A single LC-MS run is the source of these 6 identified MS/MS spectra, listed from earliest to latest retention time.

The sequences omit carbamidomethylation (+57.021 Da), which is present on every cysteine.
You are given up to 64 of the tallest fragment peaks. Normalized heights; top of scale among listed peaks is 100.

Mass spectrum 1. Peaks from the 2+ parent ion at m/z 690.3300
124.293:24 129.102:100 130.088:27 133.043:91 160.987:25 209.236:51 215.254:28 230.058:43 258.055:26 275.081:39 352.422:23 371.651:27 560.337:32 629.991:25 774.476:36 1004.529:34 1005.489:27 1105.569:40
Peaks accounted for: 129.102 [y1-H2O], 130.088 [y1-NH3], 133.043 [a1], 258.055 [b2-NH3], 275.081 [b2], 560.337 [y5], 774.476 [y7], 1004.529 [y9], 1105.569 [y10]
Shortlist: {"CNTDDTIGDLKK": "fairly confident, 90%"}
Precursor error: +4.1 ppm; From protein: Ubiquitin-like protein 5 (UBL5, Q9BZL1)

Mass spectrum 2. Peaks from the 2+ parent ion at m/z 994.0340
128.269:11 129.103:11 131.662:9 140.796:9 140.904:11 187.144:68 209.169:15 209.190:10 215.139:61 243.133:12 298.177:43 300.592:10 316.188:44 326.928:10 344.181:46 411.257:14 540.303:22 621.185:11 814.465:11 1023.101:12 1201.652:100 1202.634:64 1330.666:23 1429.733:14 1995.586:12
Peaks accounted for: 129.103 [y1-H2O], 187.144 [a2], 215.139 [b2], 243.133 [internal LE], 298.177 [b3-H2O], 316.188 [b3], 344.181 [internal TLE], 411.257 [b4-H2O], 540.303 [b5-H2O], 1201.652 [y11], 1330.666 [y12], 1429.733 [y13]
Shortlist: {"TITLEVEPSDTIENVKAK": "fairly confident, 90%"}
Precursor error: +0.7 ppm

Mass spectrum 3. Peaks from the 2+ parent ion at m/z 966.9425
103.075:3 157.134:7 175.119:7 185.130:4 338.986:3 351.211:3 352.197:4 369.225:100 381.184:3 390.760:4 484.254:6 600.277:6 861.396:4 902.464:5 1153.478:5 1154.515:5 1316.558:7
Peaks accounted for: 157.134 [a2], 175.119 [y1], 185.130 [b2], 351.211 [y3-H2O], 352.197 [y3-NH3], 369.225 [y3], 484.254 [y4], 600.277 [b6-NH3], 861.396 [y7], 1316.558 [y10]
Shortlist: {"ALGNNFYEYYVDDPPR": "fairly confident, 90%"}
Precursor error: +0.8 ppm; From protein: GTP cyclohydrolase 1 feedback regulatory protein (GCHFR, P30047)

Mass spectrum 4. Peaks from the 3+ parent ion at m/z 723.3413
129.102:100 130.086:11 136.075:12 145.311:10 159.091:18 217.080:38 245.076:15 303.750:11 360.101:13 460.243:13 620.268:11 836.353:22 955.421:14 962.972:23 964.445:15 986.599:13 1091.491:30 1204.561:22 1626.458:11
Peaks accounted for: 129.102 [y1-H2O], 130.086 [y1-NH3], 159.091 [immonium W], 217.080 [a2], 245.076 [b2], 360.101 [b3], 460.243 [y5], 620.268 [b5], 836.353 [y8], 964.445 [y9], 1091.491 [b8], 1204.561 [b9]
Shortlist: {"DEDLFREWLKDTCGANAK": "fairly confident, 90%"}
Precursor error: +0.8 ppm; From protein: Barrier-to-autointegration factor (BANF1, O75531)

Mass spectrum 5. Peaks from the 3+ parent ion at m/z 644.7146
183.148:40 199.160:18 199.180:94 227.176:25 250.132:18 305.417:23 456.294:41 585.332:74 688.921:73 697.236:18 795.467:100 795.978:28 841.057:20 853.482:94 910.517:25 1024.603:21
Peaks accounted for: 199.180 [a2], 227.176 [b2], 456.294 [y4], 585.332 [y5], 688.921 [y12++], 795.467 [y7], 795.978 [y14++], 853.482 [y15++]
Shortlist: {"LLDVDNRVVLPIEAPIR": "fairly confident, 90%"}
Precursor error: +0.8 ppm; From protein: Cytochrome c oxidase subunit 2 (MT-CO2, P00403)

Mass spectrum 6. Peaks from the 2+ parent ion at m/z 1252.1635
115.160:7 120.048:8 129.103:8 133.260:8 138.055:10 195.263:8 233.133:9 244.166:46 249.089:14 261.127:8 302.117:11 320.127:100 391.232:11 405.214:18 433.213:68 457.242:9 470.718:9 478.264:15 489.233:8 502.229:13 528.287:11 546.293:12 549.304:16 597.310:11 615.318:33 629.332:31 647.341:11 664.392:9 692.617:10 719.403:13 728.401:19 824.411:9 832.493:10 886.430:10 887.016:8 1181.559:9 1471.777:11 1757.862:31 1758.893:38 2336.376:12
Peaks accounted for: 129.103 [y1-H2O], 233.133 [internal M(+15.99)I-CO], 244.166 [y2], 249.089 [internal TM(+15.99)], 261.127 [internal M(+15.99)I], 302.117 [b3-H2O], 320.127 [b3], 391.232 [y3], 405.214 [a4], 433.213 [b4], 478.264 [y4], 528.287 [b5-H2O], 546.293 [b5], 549.304 [y5], 629.332 [b6-H2O], 647.341 [b6], 719.403 [y7], 728.401 [b7-H2O], 832.493 [y8], 1471.777 [y13]
Shortlist: {"ATM(+15.99)ILTVGGTAYAIYELAVASFPK": "fairly confident, 90%"}
Precursor error: +1.8 ppm; From protein: Cytochrome c oxidase subunit 7A2, mitochondrial (COX7A2, P14406)

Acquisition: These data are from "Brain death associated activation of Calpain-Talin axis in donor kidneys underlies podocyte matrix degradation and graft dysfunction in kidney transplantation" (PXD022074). Source organism: Homo sapiens. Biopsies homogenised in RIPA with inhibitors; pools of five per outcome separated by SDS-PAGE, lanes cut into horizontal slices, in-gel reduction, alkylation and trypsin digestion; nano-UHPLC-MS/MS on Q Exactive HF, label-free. Experimental condition: run type: fraction series; material: kidney cortex biopsy, pooled; fraction: gel slice 24. Protease: trypsin. The spectra were recorded on Q Exactive HF.